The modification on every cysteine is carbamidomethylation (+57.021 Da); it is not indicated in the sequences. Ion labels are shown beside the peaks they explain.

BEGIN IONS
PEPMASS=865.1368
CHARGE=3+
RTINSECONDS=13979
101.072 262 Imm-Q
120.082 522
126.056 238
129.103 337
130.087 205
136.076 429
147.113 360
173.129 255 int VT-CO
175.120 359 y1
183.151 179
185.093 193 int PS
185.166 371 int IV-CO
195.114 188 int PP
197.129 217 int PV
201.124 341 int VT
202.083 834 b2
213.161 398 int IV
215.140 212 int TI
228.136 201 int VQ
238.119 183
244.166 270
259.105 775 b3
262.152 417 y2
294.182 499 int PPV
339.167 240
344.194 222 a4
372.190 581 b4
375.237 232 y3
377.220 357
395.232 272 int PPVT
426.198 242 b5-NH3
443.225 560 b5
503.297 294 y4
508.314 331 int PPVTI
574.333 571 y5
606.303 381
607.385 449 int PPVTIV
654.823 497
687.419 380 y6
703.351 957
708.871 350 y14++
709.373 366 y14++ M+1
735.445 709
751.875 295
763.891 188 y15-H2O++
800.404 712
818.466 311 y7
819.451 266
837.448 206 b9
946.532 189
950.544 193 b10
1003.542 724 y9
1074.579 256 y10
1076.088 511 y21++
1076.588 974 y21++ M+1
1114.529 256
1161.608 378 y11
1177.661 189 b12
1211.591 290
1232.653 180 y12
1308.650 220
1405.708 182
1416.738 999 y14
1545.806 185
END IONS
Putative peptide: NSGLAPPVTIVQPSASAGQMLAQISR, probability 0.99
Modifications: none | Elemental formula: C111H189N33O36S | Monoisotopic mass: 2592.3694 Da | Precursor mass error: +7.4 ppm

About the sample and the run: Species: Homo sapiens. The sample: material: cell line; strain: A2780. Proteolysis was carried out with trypsin. Fragment ions were generated by HCD.